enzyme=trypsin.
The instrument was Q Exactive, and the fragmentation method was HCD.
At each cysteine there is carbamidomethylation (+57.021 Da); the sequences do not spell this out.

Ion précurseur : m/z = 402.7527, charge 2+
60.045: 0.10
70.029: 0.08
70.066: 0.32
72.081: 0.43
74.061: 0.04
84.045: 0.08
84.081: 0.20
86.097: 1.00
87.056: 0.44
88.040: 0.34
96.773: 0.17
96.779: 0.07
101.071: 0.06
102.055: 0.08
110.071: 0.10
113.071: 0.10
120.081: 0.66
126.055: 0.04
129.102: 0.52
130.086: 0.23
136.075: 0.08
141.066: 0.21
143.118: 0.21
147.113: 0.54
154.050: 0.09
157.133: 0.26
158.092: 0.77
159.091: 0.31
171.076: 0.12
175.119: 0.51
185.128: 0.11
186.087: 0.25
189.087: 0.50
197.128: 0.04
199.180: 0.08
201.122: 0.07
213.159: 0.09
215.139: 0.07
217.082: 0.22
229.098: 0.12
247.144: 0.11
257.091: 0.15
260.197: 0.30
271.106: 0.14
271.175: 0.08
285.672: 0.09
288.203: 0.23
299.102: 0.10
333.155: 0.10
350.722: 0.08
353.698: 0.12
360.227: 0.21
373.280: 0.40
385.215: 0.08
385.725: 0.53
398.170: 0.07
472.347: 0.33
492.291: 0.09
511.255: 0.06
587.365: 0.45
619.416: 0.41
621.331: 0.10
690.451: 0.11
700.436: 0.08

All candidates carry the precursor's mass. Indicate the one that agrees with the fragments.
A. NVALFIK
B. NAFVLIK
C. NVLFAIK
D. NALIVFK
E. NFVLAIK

NAFVLIK, listed as B. Count of matched b and y ions: 3 for A, 8 for B, 3 for C, 4 for D and 3 for E.

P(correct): 0.99
Labelled peaks: 147.113 [y1]; 260.197 [y2]; 373.280 [y3]; 472.347 [y4]; 619.416 [y5]; 690.451 [y6]; 186.087 [b2]; 333.155 [b3]; 129.102 [y1-H2O]; 130.086 [y1-NH3]; 87.056 [a1]; 158.092 [a2]; 213.159 [internal VL]; 247.144 [internal FV]; 360.227 [internal FVL]; 72.081 [Imm-V]; 84.081 [Imm-K-NH3]; 86.097 [Imm-L/I]; 120.081 [Imm-F]